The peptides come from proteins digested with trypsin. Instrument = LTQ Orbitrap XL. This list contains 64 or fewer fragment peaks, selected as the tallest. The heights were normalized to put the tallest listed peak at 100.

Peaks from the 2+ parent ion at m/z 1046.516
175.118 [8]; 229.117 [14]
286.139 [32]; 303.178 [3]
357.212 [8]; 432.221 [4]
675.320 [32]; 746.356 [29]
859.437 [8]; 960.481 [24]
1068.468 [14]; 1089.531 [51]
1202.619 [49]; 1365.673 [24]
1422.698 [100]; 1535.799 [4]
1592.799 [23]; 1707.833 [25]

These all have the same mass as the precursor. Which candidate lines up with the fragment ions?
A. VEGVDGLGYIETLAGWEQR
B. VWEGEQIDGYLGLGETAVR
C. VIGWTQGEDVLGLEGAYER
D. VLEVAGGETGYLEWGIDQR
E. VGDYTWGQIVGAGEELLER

A fits best. b and y ions that find a matching peak: 16 for A, 1 for B, 1 for C, 2 for D and 1 for E.

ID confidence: 0.99
Fragment matches: 1422.698: y12 | 1089.531: y9 | 1202.619: y10 | 675.320: y5 | 286.139: b3 | 746.356: y6 | 1707.833: y15 | 1365.673: y11 | 960.481: y8 | 1592.799: y14 | 229.117: b2 | 859.437: y7 | 175.118: y1 | 432.221: y3 | 1535.799: y13 | 303.178: y2